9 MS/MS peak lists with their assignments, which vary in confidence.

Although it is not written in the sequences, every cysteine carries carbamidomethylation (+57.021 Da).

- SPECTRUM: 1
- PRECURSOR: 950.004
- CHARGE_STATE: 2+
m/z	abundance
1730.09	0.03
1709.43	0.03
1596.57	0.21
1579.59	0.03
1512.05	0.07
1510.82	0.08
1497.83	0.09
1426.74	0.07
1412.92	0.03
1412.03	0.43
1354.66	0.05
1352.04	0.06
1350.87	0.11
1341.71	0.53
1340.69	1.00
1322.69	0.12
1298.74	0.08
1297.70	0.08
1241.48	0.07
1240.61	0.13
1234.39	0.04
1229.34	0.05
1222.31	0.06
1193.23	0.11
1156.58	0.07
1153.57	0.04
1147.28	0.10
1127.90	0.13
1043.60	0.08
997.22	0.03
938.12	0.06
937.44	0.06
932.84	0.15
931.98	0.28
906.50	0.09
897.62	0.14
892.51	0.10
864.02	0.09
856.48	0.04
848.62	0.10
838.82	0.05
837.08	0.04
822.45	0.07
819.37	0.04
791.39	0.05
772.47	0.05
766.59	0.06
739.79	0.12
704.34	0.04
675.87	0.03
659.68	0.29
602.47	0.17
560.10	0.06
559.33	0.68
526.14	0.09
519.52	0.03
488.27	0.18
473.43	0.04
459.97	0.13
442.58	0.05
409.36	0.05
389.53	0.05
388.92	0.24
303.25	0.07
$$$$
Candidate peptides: {"[Delta:H(2)C(2)]-M[Oxidation]SQVAPSLSALIGEAVGAR": "90%"}
Identified fragments: y3 at 303.25, b3 at 388.92, y5 at 473.43, b4 at 488.27, b5 at 559.33, y6 at 602.47, y7 at 659.68, y8 at 772.47, b8 at 856.48, y11 at 1043.60, y12 at 1156.58, b12 at 1240.61, b12 iso1 at 1241.48, b13 at 1297.70, b13 iso1 at 1298.74, y14-H2O at 1322.69, y14 at 1340.69, y14 iso1 at 1341.71, y15 at 1412.03, y15 iso1 at 1412.92, b14 at 1426.74, b15 at 1497.83, y16 at 1510.82

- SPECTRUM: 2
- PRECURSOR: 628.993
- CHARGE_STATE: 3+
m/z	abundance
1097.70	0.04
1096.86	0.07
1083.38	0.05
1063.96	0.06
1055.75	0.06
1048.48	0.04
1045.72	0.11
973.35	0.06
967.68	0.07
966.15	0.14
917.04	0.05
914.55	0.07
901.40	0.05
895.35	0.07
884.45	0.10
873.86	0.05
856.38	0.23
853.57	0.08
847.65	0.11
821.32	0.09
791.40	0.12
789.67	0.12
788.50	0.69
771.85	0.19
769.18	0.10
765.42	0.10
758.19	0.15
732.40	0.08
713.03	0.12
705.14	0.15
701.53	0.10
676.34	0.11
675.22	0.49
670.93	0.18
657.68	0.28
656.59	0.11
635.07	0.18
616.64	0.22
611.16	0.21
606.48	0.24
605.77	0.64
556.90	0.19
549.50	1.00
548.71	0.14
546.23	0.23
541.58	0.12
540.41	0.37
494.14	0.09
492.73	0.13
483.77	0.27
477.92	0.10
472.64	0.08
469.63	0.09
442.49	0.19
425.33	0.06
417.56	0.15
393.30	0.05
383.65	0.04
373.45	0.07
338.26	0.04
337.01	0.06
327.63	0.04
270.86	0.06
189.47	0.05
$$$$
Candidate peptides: {"EQLRQ[Deamidated]EQALLEEIER": "65%", "EQ[Deamidated]LRQEQALLEEIER": "15%", "EQLRQEQ[Deamidated]ALLEEIER": "15%"}
The doubt is over which residue is modified.
Identified fragments (best match): b6++ at 393.30, y7-H2O++ at 442.49, y8-H2O++ at 477.92, b8-H2O++ at 483.77, b8++ at 492.73, b9-H2O++ at 540.41, y4 at 546.23, b9++ at 549.50, b10++ at 605.77, y5 at 675.22, y5 iso1 at 676.34, y12++ at 758.19, y6 at 788.50, y6 iso1 at 789.67, b13++ at 791.40, b14++ at 856.38, y7-NH3 at 884.45, b7-H2O at 895.35, y7 at 901.40

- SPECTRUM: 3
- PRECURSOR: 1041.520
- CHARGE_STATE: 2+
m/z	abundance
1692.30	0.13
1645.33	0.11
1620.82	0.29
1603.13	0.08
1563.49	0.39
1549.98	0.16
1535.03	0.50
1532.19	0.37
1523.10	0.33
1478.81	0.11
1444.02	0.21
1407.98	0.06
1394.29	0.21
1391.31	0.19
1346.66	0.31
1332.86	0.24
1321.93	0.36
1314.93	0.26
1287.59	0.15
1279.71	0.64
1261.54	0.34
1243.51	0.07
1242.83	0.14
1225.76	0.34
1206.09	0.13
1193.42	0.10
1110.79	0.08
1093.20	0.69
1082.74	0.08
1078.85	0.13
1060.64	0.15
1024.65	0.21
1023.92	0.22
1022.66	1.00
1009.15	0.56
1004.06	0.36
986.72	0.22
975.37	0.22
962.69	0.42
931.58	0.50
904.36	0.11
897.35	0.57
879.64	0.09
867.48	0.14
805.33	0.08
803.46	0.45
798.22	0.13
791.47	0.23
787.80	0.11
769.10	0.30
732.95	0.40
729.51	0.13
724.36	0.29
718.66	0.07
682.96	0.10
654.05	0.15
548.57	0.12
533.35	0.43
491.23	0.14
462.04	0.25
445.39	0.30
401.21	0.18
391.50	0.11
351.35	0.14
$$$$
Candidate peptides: {"SSLIFSTSQAEGAAGAAAATE[Methyl]K": "85%"}
Identified fragments: b4 at 401.21, y5 at 533.35, y16++ at 724.36, y9 at 803.46, b8-H2O at 805.33, y11 at 931.58, b10 at 1022.66, y12 at 1060.64, b13 at 1279.71, y15 at 1346.66, b16 at 1478.81, b18 at 1620.82

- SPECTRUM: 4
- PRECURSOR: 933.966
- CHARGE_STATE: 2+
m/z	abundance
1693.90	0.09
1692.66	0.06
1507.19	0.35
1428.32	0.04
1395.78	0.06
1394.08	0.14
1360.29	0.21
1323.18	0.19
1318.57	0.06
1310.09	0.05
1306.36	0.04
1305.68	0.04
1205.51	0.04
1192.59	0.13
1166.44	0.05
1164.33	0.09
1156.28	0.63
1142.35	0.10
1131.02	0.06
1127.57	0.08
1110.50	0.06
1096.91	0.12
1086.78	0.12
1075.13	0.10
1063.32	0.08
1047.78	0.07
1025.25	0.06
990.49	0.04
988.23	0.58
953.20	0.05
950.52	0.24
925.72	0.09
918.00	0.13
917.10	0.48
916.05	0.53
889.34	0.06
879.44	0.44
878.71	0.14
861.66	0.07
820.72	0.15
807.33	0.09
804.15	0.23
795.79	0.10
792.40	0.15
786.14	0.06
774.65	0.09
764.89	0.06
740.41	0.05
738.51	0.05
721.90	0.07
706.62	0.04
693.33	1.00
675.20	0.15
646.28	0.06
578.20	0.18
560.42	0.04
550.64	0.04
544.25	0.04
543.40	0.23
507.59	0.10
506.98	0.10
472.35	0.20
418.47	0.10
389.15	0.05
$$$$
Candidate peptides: {"[Acetyl]-LYQEVEIASVDAFQGR": "90%"}
Identified fragments: y4 at 506.98, y5 at 578.20, y12++ at 646.28, b5 at 675.20, y6 at 693.33, y14++ at 774.65, b6-H2O at 786.14, y7 at 792.40, b6 at 804.15, y8 at 879.44, a7 at 889.34, precursor-NH3++ at 925.72, y9 at 950.52, b8 at 988.23, y10 at 1063.32, y11 at 1192.59, b15 at 1692.66

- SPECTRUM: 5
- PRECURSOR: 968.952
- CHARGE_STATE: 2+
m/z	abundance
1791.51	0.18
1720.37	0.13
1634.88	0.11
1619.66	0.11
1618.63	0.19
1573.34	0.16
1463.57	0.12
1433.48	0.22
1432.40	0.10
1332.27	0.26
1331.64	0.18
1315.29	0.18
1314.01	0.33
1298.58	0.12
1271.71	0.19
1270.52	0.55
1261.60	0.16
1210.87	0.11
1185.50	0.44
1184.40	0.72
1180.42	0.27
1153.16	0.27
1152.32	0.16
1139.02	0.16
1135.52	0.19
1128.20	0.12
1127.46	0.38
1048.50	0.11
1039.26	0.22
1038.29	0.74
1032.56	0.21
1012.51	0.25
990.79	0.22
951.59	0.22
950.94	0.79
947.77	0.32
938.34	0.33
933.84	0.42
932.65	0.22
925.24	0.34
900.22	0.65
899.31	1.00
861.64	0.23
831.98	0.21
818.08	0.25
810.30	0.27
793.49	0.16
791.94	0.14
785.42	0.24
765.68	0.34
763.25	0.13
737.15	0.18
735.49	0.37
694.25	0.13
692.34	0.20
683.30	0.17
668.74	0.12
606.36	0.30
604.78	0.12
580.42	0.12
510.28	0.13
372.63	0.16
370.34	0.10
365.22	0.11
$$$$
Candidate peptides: {"[Acetyl]-IYADTFGDINYQEFAK": "85%"}
Identified fragments: y3 at 365.22, b5 at 606.36, y6 at 785.42, b7 at 810.30, y7 at 899.31, y7 iso1 at 900.22, b8 at 925.24, y8 at 1012.51, b9 at 1038.29, b9 iso1 at 1039.26, y9 at 1127.46, b10-NH3 at 1135.52, b10 at 1152.32, y10 at 1184.40, y10 iso1 at 1185.50, b11-NH3 at 1298.58, y11 at 1331.64, y12 at 1432.40, y14 at 1618.63, y14 iso1 at 1619.66

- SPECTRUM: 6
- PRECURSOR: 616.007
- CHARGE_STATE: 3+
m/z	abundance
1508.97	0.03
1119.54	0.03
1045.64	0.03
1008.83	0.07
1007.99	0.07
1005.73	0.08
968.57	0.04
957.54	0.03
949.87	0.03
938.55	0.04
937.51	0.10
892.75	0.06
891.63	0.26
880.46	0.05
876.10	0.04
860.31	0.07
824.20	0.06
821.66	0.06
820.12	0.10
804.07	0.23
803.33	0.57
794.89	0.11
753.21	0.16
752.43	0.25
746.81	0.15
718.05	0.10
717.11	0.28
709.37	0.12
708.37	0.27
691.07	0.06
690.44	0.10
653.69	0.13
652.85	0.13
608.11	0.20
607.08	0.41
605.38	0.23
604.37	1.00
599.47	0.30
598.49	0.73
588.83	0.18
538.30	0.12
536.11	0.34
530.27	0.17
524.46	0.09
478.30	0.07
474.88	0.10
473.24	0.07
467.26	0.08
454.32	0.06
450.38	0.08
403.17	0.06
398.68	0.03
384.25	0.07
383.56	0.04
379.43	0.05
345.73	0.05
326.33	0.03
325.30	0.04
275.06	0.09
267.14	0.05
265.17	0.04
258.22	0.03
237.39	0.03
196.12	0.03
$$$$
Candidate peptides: {"QITAQQINKLEELW[Trp->Kynurenin]K": "85%"}
Identified fragments: b3-H2O at 325.30, y3 at 450.38, y13+++ at 536.11, y9++ at 588.83, y10++ at 652.85, y5 at 708.37, y5 iso1 at 709.37, y11++ at 717.11, b13-H2O++ or b13-NH3++ at 746.81, y12++ at 752.43, y13++ at 803.33, b8-NH3 at 880.46, y8-H2O at 1045.64

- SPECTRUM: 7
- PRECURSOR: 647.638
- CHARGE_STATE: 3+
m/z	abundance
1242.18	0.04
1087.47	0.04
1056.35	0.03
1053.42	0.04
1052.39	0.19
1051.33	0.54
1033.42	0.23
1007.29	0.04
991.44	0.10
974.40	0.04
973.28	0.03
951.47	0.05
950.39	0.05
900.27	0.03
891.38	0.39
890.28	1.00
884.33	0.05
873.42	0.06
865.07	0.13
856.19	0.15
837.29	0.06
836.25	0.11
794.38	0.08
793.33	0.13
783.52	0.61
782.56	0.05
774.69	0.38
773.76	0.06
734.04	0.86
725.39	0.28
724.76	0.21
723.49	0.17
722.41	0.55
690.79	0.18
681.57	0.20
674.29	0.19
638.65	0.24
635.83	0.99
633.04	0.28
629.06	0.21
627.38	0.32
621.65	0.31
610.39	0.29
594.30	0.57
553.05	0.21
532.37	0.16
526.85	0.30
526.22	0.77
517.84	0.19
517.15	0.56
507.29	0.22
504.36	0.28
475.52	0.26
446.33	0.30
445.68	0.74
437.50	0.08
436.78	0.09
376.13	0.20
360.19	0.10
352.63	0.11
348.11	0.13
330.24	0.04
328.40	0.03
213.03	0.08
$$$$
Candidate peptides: {"[Delta:H(2)C(2)]-EGYVSHHNTPAQSFANR": "90%"}
Identified fragments: b2 at 213.03, a3 at 348.11, y3 at 360.19, b3 at 376.13, y8-H2O++ at 436.78, y8++ at 445.68, y4 at 507.29, b9++ at 526.22, y5 at 594.30, b11++ at 610.39, y11++ at 621.65, b12++ at 674.29, y12++ at 690.79, y6 at 722.41, y6 iso1 at 723.49, y13++ at 734.04, b14-H2O++ at 782.56, y14++ at 783.52, y7 at 793.33, y7 iso1 at 794.38, b7 at 836.25, b7 iso1 at 837.29, y15++ at 865.07, y8-NH3 at 873.42, y8 at 890.28, y8 iso1 at 891.38, b8 at 950.39, y9-NH3 at 974.40, y9 at 991.44, b9-H2O at 1033.42, b9 at 1051.33, b9 iso1 at 1052.39, y10-H2O at 1087.47

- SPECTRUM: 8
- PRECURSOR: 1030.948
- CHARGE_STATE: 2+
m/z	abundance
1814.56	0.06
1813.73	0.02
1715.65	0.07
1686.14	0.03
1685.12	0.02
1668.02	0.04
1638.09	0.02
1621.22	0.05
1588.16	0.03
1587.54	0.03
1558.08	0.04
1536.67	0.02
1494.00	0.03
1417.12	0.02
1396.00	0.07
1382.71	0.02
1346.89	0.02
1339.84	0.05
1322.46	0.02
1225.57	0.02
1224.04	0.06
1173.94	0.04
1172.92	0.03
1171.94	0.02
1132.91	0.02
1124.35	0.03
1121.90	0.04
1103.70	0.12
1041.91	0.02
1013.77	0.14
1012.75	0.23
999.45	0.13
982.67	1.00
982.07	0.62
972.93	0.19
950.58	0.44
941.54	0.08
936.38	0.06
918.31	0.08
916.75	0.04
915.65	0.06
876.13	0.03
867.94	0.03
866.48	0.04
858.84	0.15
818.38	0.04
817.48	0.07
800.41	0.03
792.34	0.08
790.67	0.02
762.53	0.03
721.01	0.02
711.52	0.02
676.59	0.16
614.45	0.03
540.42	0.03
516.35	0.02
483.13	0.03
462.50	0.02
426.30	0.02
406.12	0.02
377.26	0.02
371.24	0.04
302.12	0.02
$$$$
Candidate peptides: {"YM[Oxidation]LTHQELAS[Phospho]DGEIETK": "95%"}
Identified fragments: y3 at 377.26, b3-H2O at 406.12, y6 at 676.59, a6 at 762.53, b15-H3PO4++ at 858.84, y15++ at 876.13, precursor-H3PO4++ at 982.07, b9 at 1103.70, y10-H2O at 1124.35, y13 at 1536.67, b15-H3PO4 at 1715.65, b15 at 1813.73

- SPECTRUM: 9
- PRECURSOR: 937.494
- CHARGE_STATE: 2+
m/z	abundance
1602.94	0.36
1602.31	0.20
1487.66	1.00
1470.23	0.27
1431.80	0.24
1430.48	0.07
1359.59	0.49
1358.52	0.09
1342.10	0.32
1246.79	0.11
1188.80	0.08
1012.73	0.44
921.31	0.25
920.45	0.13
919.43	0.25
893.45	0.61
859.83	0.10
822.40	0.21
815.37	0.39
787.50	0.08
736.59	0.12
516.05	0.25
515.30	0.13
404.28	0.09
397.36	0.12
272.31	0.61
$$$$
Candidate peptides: {"[Delta:H(2)C(2)]-VGGYILGEFGNLIAGDPR": "90%"}
Identified fragments: y2 at 272.31, y5 at 515.30, b5 at 516.05, y14++ at 736.59, a8 at 787.50, b8 at 815.37, y11 at 1188.80, b12 at 1246.79, y13 at 1358.52, b13 at 1359.59, b14 at 1430.48, b15 at 1487.66, b16 at 1602.94

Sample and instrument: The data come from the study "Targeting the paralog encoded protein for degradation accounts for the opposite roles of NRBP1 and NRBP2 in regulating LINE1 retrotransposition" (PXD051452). The analysed material came from Homo sapiens. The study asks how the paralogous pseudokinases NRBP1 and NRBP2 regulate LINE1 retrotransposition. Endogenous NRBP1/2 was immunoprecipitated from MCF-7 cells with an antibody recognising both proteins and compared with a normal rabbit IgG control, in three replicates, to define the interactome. Digestion: trypsin. Fragments were measured at unit resolution, so match them within 0.5 m/z.